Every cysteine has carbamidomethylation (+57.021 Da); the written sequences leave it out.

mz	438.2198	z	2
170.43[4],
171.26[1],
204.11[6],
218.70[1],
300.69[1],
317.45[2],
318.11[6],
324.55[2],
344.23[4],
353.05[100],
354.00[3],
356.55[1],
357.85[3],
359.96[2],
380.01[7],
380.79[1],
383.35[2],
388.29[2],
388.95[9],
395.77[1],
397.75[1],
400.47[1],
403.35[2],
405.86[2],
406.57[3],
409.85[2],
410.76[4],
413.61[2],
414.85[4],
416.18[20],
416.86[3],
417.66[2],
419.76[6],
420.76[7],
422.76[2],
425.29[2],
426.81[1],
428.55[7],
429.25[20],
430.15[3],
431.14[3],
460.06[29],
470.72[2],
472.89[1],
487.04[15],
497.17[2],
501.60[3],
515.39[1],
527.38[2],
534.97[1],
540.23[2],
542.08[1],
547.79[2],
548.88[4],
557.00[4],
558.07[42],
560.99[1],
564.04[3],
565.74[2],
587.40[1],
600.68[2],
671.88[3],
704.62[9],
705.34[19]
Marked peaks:
204.11,y2 +GK
416.18,y4 +PN(deam)
487.04,y5 +A
558.07,y6 +A
705.34,y7 +M(ox)
353.05,y7^2
318.11,b3 +GLM(ox)
388.95,b4 +A
460.06,b5 +A
557.00,b6 +P
429.25,precursor-18^2
Putative IDs: {"GLM(ox)AAPN(deam)GK": 0.98}
PTMs: oxidation on M3 and deamidation on N7
Formula: C36H62N10O13S
Error: +3.6 ppm
Share of listed intensity explained: 66%
Bond coverage: 6 of 8
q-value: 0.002
Protein match: DNA-directed RNA polymerase subunit beta' (rpoC, A0A2T5IJC0)
Protein positions: 749-757
Organism: Trichococcus patagoniensis
Measured neutral mass: 874.425 Da

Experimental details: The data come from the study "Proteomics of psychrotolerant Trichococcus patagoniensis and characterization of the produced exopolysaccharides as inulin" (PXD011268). Material from Trichococcus patagoniensis was analysed. The sample was digested using trypsin. MS/MS on LTQ Orbitrap, fragmentation by CID. MS2 resolution: low (0.5 m/z tolerance).